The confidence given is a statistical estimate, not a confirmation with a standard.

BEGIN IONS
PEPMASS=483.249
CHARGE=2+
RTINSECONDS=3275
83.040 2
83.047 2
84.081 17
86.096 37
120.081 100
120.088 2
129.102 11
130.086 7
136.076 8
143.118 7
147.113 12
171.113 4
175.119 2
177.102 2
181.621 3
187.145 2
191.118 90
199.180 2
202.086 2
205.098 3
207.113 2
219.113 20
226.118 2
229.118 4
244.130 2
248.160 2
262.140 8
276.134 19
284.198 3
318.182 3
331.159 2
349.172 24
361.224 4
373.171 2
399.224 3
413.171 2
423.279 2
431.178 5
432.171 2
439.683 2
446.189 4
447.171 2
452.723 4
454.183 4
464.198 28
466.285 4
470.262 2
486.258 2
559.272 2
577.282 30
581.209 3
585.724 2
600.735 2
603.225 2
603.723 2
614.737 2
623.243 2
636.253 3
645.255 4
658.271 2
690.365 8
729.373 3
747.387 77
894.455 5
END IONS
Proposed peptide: AFGLIDSDK
Confidence in the match: very strong
PTMs: none
Molecular formula: C43H68N10O15
Share of listed intensity explained: 87%
Bond coverage: 8 of 8
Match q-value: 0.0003
Peak annotations: y1 147.113, y2 262.140, y3 349.172, y4 464.198, y5 577.282, y6 690.365, y7 747.387, y8 894.455, b2 219.113, b3 276.134, y1-H2O 129.102, y1-NH3 130.086, y2-H2O 244.130, y3-H2O 331.159, y4-H2O 446.189, y4-NH3 447.171, y5-H2O 559.272, y7-H2O 729.373, a2 191.118, internal GL-CO 143.118, internal GL 171.113, internal FG-CO 177.102, internal FG 205.098, internal ID 229.118, internal GLI 284.198, internal FGL 318.182, internal GLID 399.224, internal IDSD 431.178, Imm-K-NH3 84.081, Imm-L/I 86.096, Imm-F 120.081

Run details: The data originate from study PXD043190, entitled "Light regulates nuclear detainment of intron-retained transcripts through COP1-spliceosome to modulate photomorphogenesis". The sample is from Arabidopsis thaliana. Sample conditions: genotype: DCS2 overexpression (YFP tag); treatment: immunoprecipitation bait DCS2 (YFP tag). The protease used was trypsin. Instrument and fragmentation method: Orbitrap Fusion, HCD.